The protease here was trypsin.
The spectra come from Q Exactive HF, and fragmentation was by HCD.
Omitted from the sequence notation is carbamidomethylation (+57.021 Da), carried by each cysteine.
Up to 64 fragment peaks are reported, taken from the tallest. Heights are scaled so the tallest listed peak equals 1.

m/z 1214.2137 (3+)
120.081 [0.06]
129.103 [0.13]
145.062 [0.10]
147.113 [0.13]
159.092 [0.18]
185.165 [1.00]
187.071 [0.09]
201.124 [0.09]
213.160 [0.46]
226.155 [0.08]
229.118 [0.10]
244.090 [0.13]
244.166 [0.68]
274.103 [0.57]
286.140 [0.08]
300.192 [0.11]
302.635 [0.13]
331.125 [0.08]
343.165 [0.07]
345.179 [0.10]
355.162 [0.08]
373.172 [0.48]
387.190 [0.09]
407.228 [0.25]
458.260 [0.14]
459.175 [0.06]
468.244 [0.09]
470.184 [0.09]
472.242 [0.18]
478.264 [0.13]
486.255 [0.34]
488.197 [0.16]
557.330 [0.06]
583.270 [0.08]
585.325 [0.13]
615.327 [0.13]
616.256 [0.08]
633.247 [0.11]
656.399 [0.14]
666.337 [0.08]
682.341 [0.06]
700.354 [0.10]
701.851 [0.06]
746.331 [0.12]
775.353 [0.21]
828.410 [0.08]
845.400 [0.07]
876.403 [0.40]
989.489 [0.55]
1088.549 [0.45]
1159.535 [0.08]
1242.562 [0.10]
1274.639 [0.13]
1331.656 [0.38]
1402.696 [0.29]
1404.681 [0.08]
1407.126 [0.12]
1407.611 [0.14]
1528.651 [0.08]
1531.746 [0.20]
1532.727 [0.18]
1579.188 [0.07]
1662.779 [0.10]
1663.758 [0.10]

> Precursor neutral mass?
It comes to 3639.619 Da, via (m/z − 1.00728) × 3.

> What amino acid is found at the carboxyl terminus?
That is lysine (K).

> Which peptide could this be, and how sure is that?
1. VISGEVDQSDQSFLDDDQMEAGWVLTCHAYPK [99%]

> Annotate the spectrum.
185.17 = a2, 244.17 = y2, 274.10 = internal SGE, 989.49 = y8, 373.17 = internal SGEV, 213.16 = b2, 1088.55 = y9, 876.40 = y7, 1331.66 = y11, 486.26 = b5, 1402.70 = y12, 407.23 = y3, 775.35 = y6, 1531.75 = y13, 159.09 = imm W, 458.26 = a5, 1274.64 = y10, 129.10 = y1-H2O, 585.33 = b6, 478.26 = y4, 615.33 = y5, 147.11 = y1, 1407.13 = y24(2+), 300.19 = b3, 700.35 = b7, 229.12 = internal EV, 1662.78 = y14, 145.06 = internal SG, 470.18 = internal TCHA, 387.19 = internal ISGE, 201.12 = internal IS, 187.07 = internal GE, 468.24 = b5-H2O, 828.41 = b8, 226.16 = y2-H2O, 1528.65 = y26(2+), 666.34 = y11(2+), 331.13 = internal DQS, 286.14 = internal GEV, 701.85 = y12(2+), 557.33 = a6, 120.08 = imm F, 459.18 = internal LDDD, 682.34 = b7-H2O

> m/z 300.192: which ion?
m/z 300.192 represents b3, namely the first 3 residues (VIS), charge 1+.

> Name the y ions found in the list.
y1, y2, y3, y4, y5, y6, y7, y8, y9, y10, y11, y12, y13, y14, y24 and y26.

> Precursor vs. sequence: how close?
The error is +1.6 ppm relative to the theoretical m/z of 1214.2117.